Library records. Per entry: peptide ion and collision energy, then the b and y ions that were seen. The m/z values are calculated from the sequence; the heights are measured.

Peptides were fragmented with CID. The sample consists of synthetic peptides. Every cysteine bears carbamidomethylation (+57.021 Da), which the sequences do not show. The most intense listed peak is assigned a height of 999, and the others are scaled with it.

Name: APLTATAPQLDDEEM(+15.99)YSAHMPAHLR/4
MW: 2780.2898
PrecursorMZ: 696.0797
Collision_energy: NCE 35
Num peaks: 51
242.136 5 y6+++
248.653 2 y4++
282.181 22 b3+
288.203 6 y2+
297.180 5 y5++
340.512 6 y9+++
362.700 20 y6++
383.229 39 b4+
425.262 8 y3+
431.229 19 y7++
454.266 125 b5+
486.892 7 y12+++
496.299 29 y4+
510.264 53 y9++
529.906 32 y13+++
555.314 68 b6+
568.249 70 y14+++
591.795 38 y10++
593.352 58 y5+
606.591 167 y15+++
626.351 251 b7+
644.286 316 y16+++
665.313 132 y11++
686.972 350 y17+++
723.404 22 b8+
724.392 38 y6+
729.834 236 y12++
743.002 141 y19+++
776.684 179 y20+++
794.356 174 y13++
800.363 118 y21+++
832.039 8 b23+++
851.462 593 b9+
851.869 593 y14++
869.733 23 b24+++
871.741 32 y23+++
904.091 3 y24+++
909.383 999 y15++
932.488 8 y8+
964.546 58 b10+
965.925 535 y16++
1019.520 2 y9+
1029.954 63 y17++
1079.573 47 b11+
1094.980 8 b20++
1179.025 6 b22++
1182.584 2 y10+
1194.600 19 b12+
1200.041 4 y21++
1307.107 4 y23++
1323.643 4 b13+

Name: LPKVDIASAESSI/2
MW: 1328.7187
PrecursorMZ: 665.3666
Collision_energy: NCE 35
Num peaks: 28
211.144 32 b2+
219.134 192 y2+
306.166 231 y3+
333.713 1 b6++
339.239 153 b3+
369.231 25 b7++
435.209 174 y4+
438.307 184 b4+
448.266 33 b9++
506.246 253 y5+
512.787 229 b10++
553.334 570 b5+
556.303 479 b11++
560.298 63 y11++
593.278 420 y6+
599.819 437 b12++
608.825 565 y12++
737.456 999 b7+
777.399 237 y8+
824.488 624 b8+
892.426 62 y9+
895.525 567 b9+
991.494 127 y10+
1024.567 929 b10+
1111.599 525 b11+
1119.589 114 y11+
1198.631 101 b12+
1216.642 56 y12+

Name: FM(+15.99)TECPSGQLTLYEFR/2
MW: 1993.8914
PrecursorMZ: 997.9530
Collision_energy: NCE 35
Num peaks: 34
295.111 31 b2+
322.187 109 y2+
396.159 26 b3+
451.230 161 y3+
525.201 62 b4+
535.287 12 y8++
563.798 11 y9++
607.314 17 y10++
614.293 452 y4+
655.841 14 y11++
685.232 102 b5+
727.377 258 y5+
735.856 45 y12++
800.377 8 y13++
828.425 329 y6+
850.901 86 y14++
869.317 93 b7+
924.419 52 y15++
926.338 72 b8+
941.509 275 y7+
1054.397 53 b9+
1069.568 87 y8+
1126.589 139 y9+
1167.481 124 b10+
1213.621 55 y10+
1268.529 107 b11+
1310.674 999 y11+
1381.613 141 b12+
1470.705 420 y12+
1544.676 109 b13+
1599.747 62 y13+
1673.719 89 b14+
1700.795 129 y14+
1820.787 32 b15+